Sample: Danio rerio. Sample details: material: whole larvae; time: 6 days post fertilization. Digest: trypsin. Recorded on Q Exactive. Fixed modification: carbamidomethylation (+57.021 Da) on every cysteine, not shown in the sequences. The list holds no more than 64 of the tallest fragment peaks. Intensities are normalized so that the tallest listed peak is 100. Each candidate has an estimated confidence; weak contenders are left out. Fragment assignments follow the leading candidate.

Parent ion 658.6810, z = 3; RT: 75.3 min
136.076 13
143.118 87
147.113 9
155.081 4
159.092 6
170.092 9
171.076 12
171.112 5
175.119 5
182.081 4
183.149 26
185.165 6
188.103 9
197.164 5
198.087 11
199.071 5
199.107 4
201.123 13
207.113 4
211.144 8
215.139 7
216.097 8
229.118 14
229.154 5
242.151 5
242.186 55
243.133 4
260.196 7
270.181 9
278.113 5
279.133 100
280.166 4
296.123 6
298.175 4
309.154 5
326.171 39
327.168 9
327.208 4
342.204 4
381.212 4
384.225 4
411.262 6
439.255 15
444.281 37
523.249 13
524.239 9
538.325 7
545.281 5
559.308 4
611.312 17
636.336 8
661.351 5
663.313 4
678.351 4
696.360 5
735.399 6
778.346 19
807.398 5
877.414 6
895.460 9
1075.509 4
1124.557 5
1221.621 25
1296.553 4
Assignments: y1 +K (147.113), y2 +L (260.196), y4 +PS (444.281), y5 +D (559.308), y6 +H (696.360), y8 +AQ (895.460), y10 +TQ (1124.557), y11 +P (1221.621), y11++ (611.312), b2 +QS (216.097), y2-H2O (242.186), y6-H2O (678.351), y7-NH3 (807.398), b2-H2O (198.087), b2-NH3 (199.071), b3-NH3 (296.123), b5-H2O (523.249), b5-NH3 (524.239), b6-H2O (636.336), b7-H2O (735.399), a2 (188.103), internal-SPI-H2O (280.166), internal-SPI (298.175), internal-PTQ-H2O (309.154), internal-PID (326.171), internal-PTQ (327.168), internal-IDI (342.204), internal-IVPT (411.262), internal-PIDI (439.255), internal-PIDIV (538.325)
Assignment: QSPIDIVPTQAQHDPSLK 99%
Elemental formula: C86H140N24O29 | Monoisotopic mass: 1973.0218 Da | Share of listed intensity explained: 46% | Protein match: Carbonic anhydrase (cahz, Q92051) | Position in protein: 28-45 | Protein's organism: Danio rerio | Precursor neutral mass: 1973.021 Da